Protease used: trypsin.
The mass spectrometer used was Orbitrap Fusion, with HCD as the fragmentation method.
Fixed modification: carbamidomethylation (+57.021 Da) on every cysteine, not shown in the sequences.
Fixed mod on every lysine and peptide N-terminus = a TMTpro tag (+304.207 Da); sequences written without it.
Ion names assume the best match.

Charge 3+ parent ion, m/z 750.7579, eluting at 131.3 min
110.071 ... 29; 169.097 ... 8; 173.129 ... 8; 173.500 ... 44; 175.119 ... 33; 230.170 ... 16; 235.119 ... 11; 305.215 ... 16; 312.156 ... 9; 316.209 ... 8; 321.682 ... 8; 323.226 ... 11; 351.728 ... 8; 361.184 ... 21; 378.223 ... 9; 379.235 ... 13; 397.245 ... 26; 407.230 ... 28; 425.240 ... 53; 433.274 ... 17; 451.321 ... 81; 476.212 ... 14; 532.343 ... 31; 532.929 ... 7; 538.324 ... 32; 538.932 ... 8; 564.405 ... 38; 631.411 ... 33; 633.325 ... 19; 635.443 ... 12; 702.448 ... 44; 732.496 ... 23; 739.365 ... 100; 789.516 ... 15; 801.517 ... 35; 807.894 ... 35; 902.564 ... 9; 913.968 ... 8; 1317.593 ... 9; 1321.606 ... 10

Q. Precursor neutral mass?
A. 2249.252 Da, from (m/z − 1.00728) × 3.

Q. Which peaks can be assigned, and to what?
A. 451.321 (y1), 564.405 (y2), 635.443 (y3), 732.496 (y4), 789.516 (y5), 433.274 (b1), 532.343 (b2), 631.411 (b3), 702.448 (b4), 801.517 (b5), 902.564 (b6), 305.215 (intact tag)

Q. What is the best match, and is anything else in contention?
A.
1. QVVAVTGDGTNDGPALK (99%)

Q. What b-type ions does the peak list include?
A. b1, b2, b3, b4, b5 and b6.